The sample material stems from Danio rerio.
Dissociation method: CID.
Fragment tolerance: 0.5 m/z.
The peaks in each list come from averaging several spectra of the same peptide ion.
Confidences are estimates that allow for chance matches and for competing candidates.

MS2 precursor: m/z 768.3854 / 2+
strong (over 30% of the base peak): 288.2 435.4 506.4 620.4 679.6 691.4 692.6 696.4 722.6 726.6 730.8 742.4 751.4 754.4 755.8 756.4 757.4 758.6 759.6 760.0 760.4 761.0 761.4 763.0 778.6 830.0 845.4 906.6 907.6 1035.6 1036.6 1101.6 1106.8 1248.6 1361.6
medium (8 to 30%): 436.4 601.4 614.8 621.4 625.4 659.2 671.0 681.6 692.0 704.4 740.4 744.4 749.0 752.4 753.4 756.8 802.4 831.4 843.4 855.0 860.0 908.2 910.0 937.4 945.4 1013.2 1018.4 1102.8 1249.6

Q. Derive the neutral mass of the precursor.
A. First m/z − 1.00728, then × 2: 1534.756 Da.

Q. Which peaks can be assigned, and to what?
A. 288.2 is y2 +IR; 435.4 is y3 +F; 506.4 is y4 +A; 620.4 is y5 +N; 691.4 is y6 +A; 778.6 is y7 +S; 906.6 is y8 +Q; 1035.6 is y9 +E; 1106.8 is y10 +A; 845.4 is b8; 1101.6 is b11 +ANA; 1248.6 is b12 +F; 1361.6 is b13 +I; 601.4 is y11-H2O++; 740.4 is b7-H2O; 759.6 is precursor-H2O++; 621.4 is y5 isotope; 907.6 is y8 isotope; 1036.6 is y9 isotope; 1249.6 is b12 isotope

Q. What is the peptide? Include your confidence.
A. AMNLAEQSANAFIR
Probability: 0.99